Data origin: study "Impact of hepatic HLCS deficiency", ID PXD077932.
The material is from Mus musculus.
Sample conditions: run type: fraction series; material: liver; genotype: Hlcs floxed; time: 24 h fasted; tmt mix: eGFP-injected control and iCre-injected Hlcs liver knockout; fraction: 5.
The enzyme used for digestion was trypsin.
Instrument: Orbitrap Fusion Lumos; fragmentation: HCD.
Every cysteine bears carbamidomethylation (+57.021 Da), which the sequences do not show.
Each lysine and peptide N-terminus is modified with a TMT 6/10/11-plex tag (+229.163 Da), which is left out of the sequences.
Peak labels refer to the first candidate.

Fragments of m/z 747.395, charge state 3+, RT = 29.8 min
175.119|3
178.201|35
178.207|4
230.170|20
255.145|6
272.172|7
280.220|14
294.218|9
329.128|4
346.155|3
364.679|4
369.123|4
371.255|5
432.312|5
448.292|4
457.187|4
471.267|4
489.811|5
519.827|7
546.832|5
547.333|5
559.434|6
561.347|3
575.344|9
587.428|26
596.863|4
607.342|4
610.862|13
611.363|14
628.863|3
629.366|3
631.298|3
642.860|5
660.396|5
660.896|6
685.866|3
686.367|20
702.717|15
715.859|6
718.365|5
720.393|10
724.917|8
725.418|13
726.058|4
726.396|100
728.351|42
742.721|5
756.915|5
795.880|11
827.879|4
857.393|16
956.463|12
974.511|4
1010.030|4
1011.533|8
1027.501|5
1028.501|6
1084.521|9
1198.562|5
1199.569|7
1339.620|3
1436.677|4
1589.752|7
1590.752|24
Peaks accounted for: 728.351 [y6], 587.428 [b1], 230.170 [cleaved tag], 857.393 [y7], 956.463 [y8], 294.218 [b1^2], 1084.521 [y10], 272.172 [y2], 1199.569 [y11 isotope], 1589.752 [y16-64], 559.434 [a1], 1028.501 [y9 isotope], 255.145 [y2-17], 1198.562 [y11], 1027.501 [y9], 756.915 [b11^2], 371.255 [b3^2], 642.860 [b9^2], 448.292 [b5^2], 457.187 [int(PCAQ)], 726.058 [parent-64^3], 329.128 [int(PCA)], 364.679 [y6^2], 471.267 [y4], 607.342 [b8^2], 631.298 [y5], 175.119 [y1]
Candidate sequences: {"KPGPGM(+15.99)NGAVEPCAQPR": "almost certain"}
Modifications: oxidation on M6 | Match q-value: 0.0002 | Observed mass: 2239.163 Da